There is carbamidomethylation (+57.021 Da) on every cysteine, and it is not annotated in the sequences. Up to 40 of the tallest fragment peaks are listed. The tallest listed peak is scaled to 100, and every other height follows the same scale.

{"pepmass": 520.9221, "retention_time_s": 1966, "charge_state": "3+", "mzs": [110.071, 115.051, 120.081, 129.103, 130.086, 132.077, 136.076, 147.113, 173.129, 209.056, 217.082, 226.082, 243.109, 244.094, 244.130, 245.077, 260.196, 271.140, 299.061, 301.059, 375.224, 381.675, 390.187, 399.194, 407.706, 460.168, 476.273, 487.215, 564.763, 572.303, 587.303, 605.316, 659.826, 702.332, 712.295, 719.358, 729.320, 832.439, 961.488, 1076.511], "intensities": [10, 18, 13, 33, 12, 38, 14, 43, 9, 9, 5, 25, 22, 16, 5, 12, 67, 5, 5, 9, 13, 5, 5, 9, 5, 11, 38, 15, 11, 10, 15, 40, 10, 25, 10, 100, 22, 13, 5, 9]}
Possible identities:
1. NQK(+114.04)DEINETDLK, probability 99%
Modifications: a diglycine remnant of ubiquitin on K3
Mass error: +1.1 ppm
Share of listed intensity explained: 76%
Backbone bonds with an ion: 10 of 11
Protein: Amino acid transporter heavy chain SLC3A2 (Slc3a2, P10852)
Protein positions: 160-171
Stretches of unproven order: N1-Q2
Interpreted peaks: 129.103 y1-H2O | 130.086 y1-NH3 | 147.113 y1 | 217.082 internal TD | 226.082 b2-NH3 | 243.109 b2 | 244.094 internal NE | 245.077 internal DE | 260.196 y2 | 375.224 y3 | 460.168 internal NETD | 476.273 y4 | 487.215 internal K(+114.04)DE | 587.303 y5-H2O | 605.316 y5 | 659.826 y10^2+ | 702.332 y6-NH3 | 712.295 b5-NH3 | 719.358 y6 | 729.320 b5 | 832.439 y7 | 961.488 y8 | 1076.511 y9

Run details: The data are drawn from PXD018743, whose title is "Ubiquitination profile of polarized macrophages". The material is from Mus musculus. Conditions of this sample: material: macrophages; treatment: lipopolysaccharide; extract: K-ε-GG ubiquitin remnant peptide enrichment. Proteins were digested with trypsin. Recorded with HCD fragmentation (instrument: Q Exactive).